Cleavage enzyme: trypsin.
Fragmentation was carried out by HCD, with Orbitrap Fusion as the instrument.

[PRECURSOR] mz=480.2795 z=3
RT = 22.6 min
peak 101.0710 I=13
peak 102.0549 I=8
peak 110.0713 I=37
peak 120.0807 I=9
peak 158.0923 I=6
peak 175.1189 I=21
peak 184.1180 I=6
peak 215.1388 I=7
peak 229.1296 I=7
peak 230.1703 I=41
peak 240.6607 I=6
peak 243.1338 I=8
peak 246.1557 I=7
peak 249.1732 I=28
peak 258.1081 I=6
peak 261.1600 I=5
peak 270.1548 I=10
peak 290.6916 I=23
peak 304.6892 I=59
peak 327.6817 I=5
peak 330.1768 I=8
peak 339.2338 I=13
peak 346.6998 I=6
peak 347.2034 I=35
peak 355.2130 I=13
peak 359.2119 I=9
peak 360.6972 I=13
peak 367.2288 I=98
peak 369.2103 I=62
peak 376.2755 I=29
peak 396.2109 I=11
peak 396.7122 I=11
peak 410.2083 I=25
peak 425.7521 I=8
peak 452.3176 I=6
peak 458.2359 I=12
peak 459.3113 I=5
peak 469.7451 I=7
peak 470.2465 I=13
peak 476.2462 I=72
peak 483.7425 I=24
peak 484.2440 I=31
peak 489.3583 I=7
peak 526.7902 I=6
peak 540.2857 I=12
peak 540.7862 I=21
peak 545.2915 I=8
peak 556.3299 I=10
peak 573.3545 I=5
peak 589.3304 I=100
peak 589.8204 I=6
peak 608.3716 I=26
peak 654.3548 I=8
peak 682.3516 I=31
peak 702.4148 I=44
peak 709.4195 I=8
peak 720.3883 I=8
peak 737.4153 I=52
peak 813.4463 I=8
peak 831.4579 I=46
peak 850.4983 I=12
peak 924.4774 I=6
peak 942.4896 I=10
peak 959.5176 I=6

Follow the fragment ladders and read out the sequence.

With m/z 480.2795 and charge 3+, the precursor has a neutral mass of 1437.817 Da.

y-ion ladder, read starting at the C-terminus, from H2O plus a proton (19.018):
y1 175.1189: +156.1011 = R
y2 246.1557: +71.0368 = A
y3 347.2034: +101.0477 = T
y4 476.2462: +129.0428 = E
y5 589.3304: +113.0842 = L/I
y6 702.4148: +113.0844 = L/I
y7 831.4579: +129.0431 = E
y8 959.5176: +128.0597 = Q
Gap between the last y ion and the whole peptide (MH+): 479.31 = a mass that would fit H + L/I, after taking off the terminal +229.16

b series, read from the N-terminus, beginning at a proton (1.007):
b1 367.2288: +366.2215 = H with the terminal +229.16
b3 608.3716: +241.1428 = a mass that would fit L/I + Q
b4 737.4153: +129.0437 = E
b5 850.4983: +113.0830 = L/I

Across the two ladders, b 367.2288 to the complement of y 959.5176: 113.08 = L/I

The assignment is (tmt)-HLQELLETAR, and calculation gives its mass as 1437.814 Da. The steps do not tell L from I, so the letters chosen there are not shown by the ladders.

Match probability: 99%
Interpreted peaks: 175.12 y1, 246.16 y2, 347.20 y3, 476.25 y4, 589.33 y5, 702.41 y6, 831.46 y7, 959.52 y8, 367.23 b1, 184.12 b1(2+), 240.66 b2(2+), 608.37 b3, 304.69 b3(2+), 737.42 b4, 369.21 b4(2+), 850.50 b5, 425.75 b5(2+), 158.09 y1-NH3, 229.13 y2-NH3, 330.18 y3-NH3, 458.24 y4-H2O, 813.45 y7-H2O, 942.49 y8-NH3, 720.39 b4-NH3, 360.70 b4-NH3(2+), 339.23 a1, 452.32 a2, 709.42 a4, 215.14 int EL-CO, 243.13 int EL, 258.11 int QE, 101.07 immonium Q, 102.05 immonium E, 110.07 immonium H, 230.17 cleaved tag